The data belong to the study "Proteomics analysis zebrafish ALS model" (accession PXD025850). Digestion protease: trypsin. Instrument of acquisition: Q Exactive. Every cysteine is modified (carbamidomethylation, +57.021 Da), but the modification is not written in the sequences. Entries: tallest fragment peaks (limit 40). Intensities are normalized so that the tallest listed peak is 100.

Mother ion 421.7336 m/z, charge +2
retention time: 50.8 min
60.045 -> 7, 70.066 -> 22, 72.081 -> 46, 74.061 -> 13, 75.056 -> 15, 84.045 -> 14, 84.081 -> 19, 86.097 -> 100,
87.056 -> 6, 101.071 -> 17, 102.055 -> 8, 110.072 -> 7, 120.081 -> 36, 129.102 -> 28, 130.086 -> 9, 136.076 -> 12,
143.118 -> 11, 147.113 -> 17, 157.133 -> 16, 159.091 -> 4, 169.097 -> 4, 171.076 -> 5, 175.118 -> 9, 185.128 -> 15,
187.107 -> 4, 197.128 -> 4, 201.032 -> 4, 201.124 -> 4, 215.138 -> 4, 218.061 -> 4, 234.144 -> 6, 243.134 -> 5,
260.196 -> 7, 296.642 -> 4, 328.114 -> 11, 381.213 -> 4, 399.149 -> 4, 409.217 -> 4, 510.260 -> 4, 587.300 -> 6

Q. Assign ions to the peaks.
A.
mz,ion
147.113,y1
260.196,y2
587.300,y5
185.128,b2
129.102,y1-H2O
130.086,y1-NH3
157.133,a2
328.114,PDD internal
399.149,APDD internal
70.066,imm P
84.081,imm K-NH3
86.097,imm L/I

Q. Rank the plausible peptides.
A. LAAPDDIK - 99%

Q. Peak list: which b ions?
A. b2.

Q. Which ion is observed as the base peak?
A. mz=86.097; ion=imm L/I; description=the immonium ion of leucine or isoleucine

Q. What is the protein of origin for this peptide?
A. Alpha-1,4 glucan phosphorylase (pygma, Q503C7), residues 835 to 842.